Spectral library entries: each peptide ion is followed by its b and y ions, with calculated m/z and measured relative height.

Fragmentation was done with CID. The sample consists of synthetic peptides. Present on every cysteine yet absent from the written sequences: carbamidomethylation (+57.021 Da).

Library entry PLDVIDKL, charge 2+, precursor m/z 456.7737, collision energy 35
BEGIN PEAKS
132.1019 / 2 y1
211.1441 / 27 b2
244.6576 / 9 y4²⁺
260.1969 / 16 y2
326.1711 / 32 b3
375.2238 / 14 y3
391.2263 / 8 b7²⁺
408.2473 / 1 y7²⁺
425.2395 / 31 b4
488.3079 / 23 y4
538.3235 / 19 b5
587.3763 / 19 y5
653.3505 / 29 b6
702.4033 / 100 y6
781.4454 / 14 b7
815.4873 / 18 y7
END PEAKS

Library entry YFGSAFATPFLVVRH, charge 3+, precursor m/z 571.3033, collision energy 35
BEGIN PEAKS
311.1390 / 16 b2
312.1779 / 4 y2
368.1605 / 2 b3
411.2463 / 2 y3
434.2636 / 4 y7²⁺
455.1925 / 2 b4
484.7874 / 3 y8²⁺
510.3147 / 3 y4
520.3060 / 4 y9²⁺
526.2296 / 3 b5
593.8402 / 9 y10²⁺
629.3588 / 8 y11²⁺
673.2980 / 7 b6
701.3855 / 100 y13²⁺
770.4672 / 2 y6
774.9197 / 15 y14²⁺
778.9166 / 3 b14²⁺
867.5200 / 3 y7
968.5676 / 1 y8
END PEAKS

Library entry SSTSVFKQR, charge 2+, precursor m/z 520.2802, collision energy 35
BEGIN PEAKS
175.1190 / 11 y1
276.1190 / 5 b3
289.6741 / 6 y4²⁺
303.1775 / 24 y2
339.2083 / 4 y5²⁺
363.1510 / 5 b4
382.7243 / 43 y6²⁺
431.2725 / 27 y3
433.2243 / 52 b8²⁺
462.2195 / 7 b5
476.7642 / 27 y8²⁺
578.3409 / 100 y4
609.2878 / 2 b6
677.4093 / 32 y5
737.3828 / 3 b7
764.4413 / 54 y6
865.4414 / 18 b8
END PEAKS

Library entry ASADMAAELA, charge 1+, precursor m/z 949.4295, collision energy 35
BEGIN PEAKS
474.2558 / 1 y5
476.1810 / 1 b5
547.2181 / 4 b6
618.2552 / 7 b7
720.3232 / 3 y7
747.2978 / 32 b8
860.3818 / 100 b9
END PEAKS

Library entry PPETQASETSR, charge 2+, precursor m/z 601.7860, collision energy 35
BEGIN PEAKS
195.1128 / 2 b2
262.1510 / 2 y2
324.1554 / 6 b3
363.1987 / 12 y3
425.2031 / 3 b4
492.2412 / 7 y4
504.7332 / 1 y9²⁺
553.2617 / 100 b5
579.2733 / 27 y5
624.2988 / 5 b6
650.3104 / 22 y6
711.3308 / 1 b7
778.3690 / 15 y7
840.3734 / 9 b8
879.4166 / 29 y8
941.4211 / 2 b9
1008.4592 / 12 y9
1028.4531 / 1 b10
1105.5120 / 20 y10
END PEAKS

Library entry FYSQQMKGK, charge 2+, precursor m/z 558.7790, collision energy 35
BEGIN PEAKS
204.1343 / 9 y2
311.1390 / 15 b2
332.2292 / 5 y3
398.1711 / 5 b3
403.7131 / 26 y7²⁺
463.2697 / 10 y4
485.7262 / 32 b8²⁺
526.2296 / 37 b4
591.3283 / 9 y5
654.2882 / 4 b5
719.3868 / 9 y6
785.3287 / 7 b6
806.4189 / 100 y7
913.4236 / 5 b7
969.4822 / 11 y8
970.4451 / 12 b8
END PEAKS